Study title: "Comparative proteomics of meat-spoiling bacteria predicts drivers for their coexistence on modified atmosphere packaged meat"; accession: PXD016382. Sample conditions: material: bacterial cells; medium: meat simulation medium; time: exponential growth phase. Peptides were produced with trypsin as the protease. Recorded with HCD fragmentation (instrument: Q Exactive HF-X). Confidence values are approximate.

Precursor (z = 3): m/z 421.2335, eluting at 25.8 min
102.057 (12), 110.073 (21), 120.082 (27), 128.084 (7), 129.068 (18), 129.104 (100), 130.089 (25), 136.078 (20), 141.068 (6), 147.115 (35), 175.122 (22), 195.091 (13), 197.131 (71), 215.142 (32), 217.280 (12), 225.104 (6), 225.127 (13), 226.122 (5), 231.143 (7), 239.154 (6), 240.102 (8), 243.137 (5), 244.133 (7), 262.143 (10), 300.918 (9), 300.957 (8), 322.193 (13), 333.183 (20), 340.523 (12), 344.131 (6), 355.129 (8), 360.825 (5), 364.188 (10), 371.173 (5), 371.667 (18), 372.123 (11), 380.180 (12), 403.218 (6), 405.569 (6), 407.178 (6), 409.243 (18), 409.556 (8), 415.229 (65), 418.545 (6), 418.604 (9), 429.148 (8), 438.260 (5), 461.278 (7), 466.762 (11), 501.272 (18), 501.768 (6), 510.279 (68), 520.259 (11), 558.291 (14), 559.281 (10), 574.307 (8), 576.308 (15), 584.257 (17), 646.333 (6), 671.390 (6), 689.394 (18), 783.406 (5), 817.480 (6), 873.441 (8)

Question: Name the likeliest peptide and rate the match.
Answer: ELSDKIDKADK, 0.99

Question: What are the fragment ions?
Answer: 102.06 is a1; 129.10 is y1-H2O; 130.09 is y1-NH3; 147.12 is y1; 215.14 is a2; 225.13 is b2-H2O; 231.14 is y4++; 243.14 is b2; 244.13 is y2-H2O; 262.14 is y2; 333.18 is y3; 340.52 is y9+++; 409.24 is y7++; 415.23 is parent-H2O+++; 461.28 is y4; 466.76 is y8++; 501.27 is y9-H2O++; 501.77 is y9-NH3++; 510.28 is y9++; 558.29 is b10++; 559.28 is y5-NH3; 576.31 is y5; 671.39 is y6-H2O; 689.39 is y6; 783.41 is b7-H2O; 817.48 is y7